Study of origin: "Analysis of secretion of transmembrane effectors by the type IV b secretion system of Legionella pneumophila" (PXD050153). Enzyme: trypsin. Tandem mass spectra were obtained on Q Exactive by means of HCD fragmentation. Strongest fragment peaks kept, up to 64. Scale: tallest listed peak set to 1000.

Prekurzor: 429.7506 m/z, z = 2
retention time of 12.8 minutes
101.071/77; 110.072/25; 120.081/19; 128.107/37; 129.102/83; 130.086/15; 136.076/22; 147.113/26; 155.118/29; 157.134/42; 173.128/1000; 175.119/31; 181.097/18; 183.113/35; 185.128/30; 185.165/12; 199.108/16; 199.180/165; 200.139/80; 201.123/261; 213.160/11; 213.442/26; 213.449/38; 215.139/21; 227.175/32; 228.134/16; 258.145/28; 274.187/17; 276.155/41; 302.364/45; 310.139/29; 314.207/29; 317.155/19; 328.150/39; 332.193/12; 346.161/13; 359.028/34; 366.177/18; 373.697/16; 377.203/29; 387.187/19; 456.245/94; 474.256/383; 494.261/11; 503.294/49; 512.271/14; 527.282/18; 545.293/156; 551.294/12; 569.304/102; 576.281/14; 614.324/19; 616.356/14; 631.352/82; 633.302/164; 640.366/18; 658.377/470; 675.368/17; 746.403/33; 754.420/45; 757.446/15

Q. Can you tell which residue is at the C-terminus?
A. K = lysine.

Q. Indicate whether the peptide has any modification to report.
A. None.

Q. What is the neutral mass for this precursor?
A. In daltons, 857.487, from (m/z − 1.00728) × 2.

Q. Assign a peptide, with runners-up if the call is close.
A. TVLAPTEK
Conf.: very strong, 99%

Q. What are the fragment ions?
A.
129.102	y1-H2O
130.086	y1-NH3
147.113	y1
157.134	int(LA-CO)
173.128	a2
181.097	int(PT-H2O)
183.113	b2-H2O
185.128	int(LA)
185.165	int(VL-CO)
199.108	int(PT)
201.123	b2
213.160	int(VL)
258.145	y2-H2O
276.155	y2
310.139	int(PTE-H2O)
314.207	b3
328.150	int(PTE)
377.203	y3
456.245	y4-H2O
474.256	y4
527.282	y5-H2O
545.293	y5
640.366	y6-H2O
658.377	y6
757.446	y7

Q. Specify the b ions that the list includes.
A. b2 and b3.

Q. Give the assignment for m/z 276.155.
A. m/z 276.155 is identified as y2, representing the last 2 residues (EK), charge 1+.